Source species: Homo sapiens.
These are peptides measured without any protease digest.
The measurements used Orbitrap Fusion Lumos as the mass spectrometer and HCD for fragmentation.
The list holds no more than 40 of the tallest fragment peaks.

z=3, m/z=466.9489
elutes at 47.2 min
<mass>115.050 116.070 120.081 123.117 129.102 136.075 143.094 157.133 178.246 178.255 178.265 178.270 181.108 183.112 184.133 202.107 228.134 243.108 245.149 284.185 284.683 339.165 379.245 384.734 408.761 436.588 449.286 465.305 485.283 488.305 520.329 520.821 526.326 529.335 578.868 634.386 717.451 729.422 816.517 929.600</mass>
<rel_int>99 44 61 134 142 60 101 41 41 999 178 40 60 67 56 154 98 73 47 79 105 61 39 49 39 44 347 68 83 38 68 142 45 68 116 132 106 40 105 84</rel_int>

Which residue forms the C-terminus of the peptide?
L/I = leucine or isoleucine.

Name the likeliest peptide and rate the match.
GGQVQIVTKKIDL (99%)

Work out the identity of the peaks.
- y_9-NH3++, 520.821
- y_11-NH3++, 634.386
- y_10++, 578.868
- y_6, 717.451
- y_7, 816.517
- b_2, 115.050
- y_8, 929.600
- b_3, 243.108
- y_9++, 529.335
- y_8++, 465.305
- y_9-H2O++, 520.329
- y_7++, 408.761
- y_4, 488.305

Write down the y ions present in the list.
y4, y6, y7, y8, y9 and y10.

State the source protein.
Microtubule-associated protein 2 (MAP2, P11137), residues 1689 to 1701.